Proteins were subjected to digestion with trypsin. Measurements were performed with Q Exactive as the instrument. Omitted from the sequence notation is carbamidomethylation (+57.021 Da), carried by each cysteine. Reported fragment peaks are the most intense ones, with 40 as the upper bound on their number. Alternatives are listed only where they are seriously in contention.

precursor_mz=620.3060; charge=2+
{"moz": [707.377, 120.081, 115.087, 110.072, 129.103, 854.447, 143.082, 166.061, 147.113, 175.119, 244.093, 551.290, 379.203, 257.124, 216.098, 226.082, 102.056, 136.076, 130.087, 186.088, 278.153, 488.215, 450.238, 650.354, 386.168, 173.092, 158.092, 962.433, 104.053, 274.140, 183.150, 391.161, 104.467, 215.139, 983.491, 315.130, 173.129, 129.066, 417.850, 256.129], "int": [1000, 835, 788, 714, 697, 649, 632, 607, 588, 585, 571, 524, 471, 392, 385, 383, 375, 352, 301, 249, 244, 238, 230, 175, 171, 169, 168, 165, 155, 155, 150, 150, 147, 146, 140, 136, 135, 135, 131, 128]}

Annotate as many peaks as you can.
  147.113 y1
  278.153 y2
  379.203 y3
  450.238 y4
  551.290 y5
  650.354 y6
  707.377 y7
  854.447 y8
  983.491 y9
  143.082 b2
  257.124 b3
  386.168 b4
  129.103 y1-H2O
  130.087 y1-NH3
  115.087 a2
  158.092 internal-AN-CO
  173.092 internal-TA
  186.088 internal-AN
  216.098 internal-NE-CO
  226.082 internal-NE-H2O
  244.093 internal-NE
  256.129 internal-TAT-H2O
  274.140 internal-TAT
  315.130 internal-ANE
  391.161 internal-NEF
  102.056 immonium E
  104.053 immonium M
  120.081 immonium F

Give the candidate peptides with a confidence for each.
AANEFGVTATMK
P(correct): 99%

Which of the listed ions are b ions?
b2, b3 and b4.

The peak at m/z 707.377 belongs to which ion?
At m/z 707.377: y7, corresponding to the last 7 residues (GVTATMK), charge 1+.